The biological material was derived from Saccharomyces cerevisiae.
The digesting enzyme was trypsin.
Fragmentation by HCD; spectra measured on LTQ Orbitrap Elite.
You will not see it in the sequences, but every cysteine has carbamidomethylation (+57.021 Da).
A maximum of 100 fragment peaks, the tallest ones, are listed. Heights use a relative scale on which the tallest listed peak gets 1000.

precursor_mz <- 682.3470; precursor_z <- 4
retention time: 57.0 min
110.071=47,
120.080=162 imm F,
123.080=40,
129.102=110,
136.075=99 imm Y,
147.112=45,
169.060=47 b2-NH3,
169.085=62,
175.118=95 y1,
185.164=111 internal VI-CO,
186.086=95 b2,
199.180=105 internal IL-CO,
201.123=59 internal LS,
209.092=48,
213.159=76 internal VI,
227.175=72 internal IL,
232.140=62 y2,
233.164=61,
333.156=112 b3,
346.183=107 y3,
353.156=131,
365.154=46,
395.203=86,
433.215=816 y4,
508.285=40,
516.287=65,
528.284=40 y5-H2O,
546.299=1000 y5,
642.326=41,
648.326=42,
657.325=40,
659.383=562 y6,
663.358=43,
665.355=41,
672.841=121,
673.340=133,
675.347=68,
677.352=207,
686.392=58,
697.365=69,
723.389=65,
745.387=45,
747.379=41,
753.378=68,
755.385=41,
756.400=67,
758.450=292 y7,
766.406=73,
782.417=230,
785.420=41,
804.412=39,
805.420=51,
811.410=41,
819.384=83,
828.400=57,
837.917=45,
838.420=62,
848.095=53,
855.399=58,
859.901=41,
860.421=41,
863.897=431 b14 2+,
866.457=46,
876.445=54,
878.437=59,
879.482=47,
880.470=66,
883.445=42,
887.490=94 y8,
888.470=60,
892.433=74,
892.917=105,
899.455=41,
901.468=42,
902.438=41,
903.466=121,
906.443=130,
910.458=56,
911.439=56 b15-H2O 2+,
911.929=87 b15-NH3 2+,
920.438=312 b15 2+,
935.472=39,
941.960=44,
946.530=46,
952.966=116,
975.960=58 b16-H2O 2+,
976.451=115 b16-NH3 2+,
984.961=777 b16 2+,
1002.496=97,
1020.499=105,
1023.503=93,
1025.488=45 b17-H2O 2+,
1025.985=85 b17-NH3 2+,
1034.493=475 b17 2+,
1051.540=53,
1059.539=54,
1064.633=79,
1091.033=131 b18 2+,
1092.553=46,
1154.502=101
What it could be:
* ANFYKENEAM[Oxidation]LRENIEVILSNGR | near certain
PTMs: oxidation on M10 | Molecular formula: C117H188N34O39S | Calculated monoisotopic mass: 2725.3494 Da | Mass error: +3.5 ppm | Intensity explained: 58% | Taxon: Saccharomyces cerevisiae | Neutral mass: 2725.359 Da | Order taken from the database: A1-N2, Y4-N14